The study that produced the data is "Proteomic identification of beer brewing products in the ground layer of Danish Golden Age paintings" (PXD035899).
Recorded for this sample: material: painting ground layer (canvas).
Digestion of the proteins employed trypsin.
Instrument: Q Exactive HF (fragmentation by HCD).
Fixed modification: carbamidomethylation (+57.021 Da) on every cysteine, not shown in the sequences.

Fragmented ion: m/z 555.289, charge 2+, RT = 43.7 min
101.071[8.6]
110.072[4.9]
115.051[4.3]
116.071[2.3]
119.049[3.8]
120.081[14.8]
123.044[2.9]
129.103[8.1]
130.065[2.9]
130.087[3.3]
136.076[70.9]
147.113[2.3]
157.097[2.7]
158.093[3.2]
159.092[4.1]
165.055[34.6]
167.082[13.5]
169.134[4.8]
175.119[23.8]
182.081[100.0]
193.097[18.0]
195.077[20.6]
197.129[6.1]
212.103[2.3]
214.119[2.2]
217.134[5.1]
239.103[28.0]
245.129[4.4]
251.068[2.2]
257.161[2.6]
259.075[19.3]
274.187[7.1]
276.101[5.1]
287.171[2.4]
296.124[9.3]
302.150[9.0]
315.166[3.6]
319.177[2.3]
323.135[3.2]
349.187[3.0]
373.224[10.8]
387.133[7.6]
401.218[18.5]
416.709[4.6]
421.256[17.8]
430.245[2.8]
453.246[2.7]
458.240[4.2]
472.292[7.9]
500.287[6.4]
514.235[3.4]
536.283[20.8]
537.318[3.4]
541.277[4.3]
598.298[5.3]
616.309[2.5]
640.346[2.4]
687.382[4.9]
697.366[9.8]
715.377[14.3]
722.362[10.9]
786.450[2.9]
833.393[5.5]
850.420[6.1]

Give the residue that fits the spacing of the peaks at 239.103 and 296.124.
With a residue mass of 57.021, glycine (G) matches the gap of 57.021.

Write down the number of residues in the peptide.
12 residues in total.

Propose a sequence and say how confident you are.
VPFGVGTGVGGY
How sure: 99%

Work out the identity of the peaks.
182.081: y1
239.103: y2
296.124: y3
197.129: b2
401.218: b4
500.287: b5
715.377: b8
640.346: b7-18
697.366: b8-18
169.134: a2
373.224: a4
472.292: a5
687.382: a8
115.051: int. GG
129.103: int. GV-28
157.097: int. GV
214.119: int. GVG
217.134: int. PF-28
245.129: int. PF
302.150: int. PFG
315.166: int. GVGT
458.240: int. PFGVG
120.081: immonium F
136.076: immonium Y

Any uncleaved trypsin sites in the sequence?
There are none.

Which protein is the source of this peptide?
LMW-s HS1 (HARU48K, Q75ZV9, Triticum aestivum), residues 381 to 392; it is shared, with other genes numbering 6.